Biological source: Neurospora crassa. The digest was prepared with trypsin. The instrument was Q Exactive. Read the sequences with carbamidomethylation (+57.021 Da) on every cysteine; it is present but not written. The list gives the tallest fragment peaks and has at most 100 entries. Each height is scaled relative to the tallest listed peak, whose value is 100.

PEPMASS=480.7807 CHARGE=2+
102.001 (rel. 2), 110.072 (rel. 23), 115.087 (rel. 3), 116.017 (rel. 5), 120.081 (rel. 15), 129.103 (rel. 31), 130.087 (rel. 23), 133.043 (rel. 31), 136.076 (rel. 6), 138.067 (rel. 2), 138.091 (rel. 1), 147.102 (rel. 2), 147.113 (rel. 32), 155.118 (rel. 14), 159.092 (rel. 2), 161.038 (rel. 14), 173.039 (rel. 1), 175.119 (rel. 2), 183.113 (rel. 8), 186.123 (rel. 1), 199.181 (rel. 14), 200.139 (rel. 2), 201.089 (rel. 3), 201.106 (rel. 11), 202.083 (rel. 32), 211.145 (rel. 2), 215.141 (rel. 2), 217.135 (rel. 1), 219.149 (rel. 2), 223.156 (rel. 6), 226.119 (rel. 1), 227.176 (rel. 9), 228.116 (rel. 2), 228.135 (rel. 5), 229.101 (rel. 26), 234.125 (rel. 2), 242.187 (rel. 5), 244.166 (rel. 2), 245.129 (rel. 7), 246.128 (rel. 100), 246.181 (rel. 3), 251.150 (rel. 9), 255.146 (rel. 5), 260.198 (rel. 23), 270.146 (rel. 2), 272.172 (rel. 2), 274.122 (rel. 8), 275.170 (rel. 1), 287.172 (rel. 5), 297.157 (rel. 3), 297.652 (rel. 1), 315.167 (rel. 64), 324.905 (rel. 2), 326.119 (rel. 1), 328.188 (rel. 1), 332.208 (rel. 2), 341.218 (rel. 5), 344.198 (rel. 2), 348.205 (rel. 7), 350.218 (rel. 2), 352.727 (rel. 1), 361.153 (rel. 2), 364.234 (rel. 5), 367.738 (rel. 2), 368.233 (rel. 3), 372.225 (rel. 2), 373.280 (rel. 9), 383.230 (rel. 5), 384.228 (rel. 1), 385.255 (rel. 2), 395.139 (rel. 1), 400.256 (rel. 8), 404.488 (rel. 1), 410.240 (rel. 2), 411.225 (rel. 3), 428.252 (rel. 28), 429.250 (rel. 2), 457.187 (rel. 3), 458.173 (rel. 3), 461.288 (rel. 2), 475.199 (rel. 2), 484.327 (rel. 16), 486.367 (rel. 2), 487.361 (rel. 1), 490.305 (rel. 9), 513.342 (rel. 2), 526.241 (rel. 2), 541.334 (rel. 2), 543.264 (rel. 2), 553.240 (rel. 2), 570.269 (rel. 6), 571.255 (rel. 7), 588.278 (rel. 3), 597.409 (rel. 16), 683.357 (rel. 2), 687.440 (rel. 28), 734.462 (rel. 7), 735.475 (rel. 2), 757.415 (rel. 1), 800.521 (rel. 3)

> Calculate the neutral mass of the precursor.
959.547 Da [(m/z − 1.00728) × 2].

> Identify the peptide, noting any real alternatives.
1. CLSNLLIK, probability 0.99

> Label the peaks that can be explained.
y1-H2O = 129.10; y1-NH3 = 130.09; a1 = 133.04; y1 = 147.11; y2-H2O = 242.19; a2 = 246.13; y2 = 260.20; b2 = 274.12; LSN-H2O internal = 297.16; LSN internal = 315.17; NLL internal = 341.22; b3 = 361.15; y3 = 373.28; LSNL internal = 428.25; b4-H2O = 457.19; b4-NH3 = 458.17; b4 = 475.20; y4 = 486.37; b5-H2O = 570.27; b5-NH3 = 571.26; b5 = 588.28; b6-H2O = 683.36; y6 = 687.44; y7 = 800.52

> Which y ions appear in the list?
y1, y2, y3, y4, y6 and y7.

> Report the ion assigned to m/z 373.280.
The ion y3 gives the peak at m/z 373.280; it corresponds to the last 3 residues (LIK), charge 1+.

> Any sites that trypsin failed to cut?
None.

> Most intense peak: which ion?
The ion a2 accounts for m/z 246.128: the first 2 residues (CL), charge 1+, minus CO.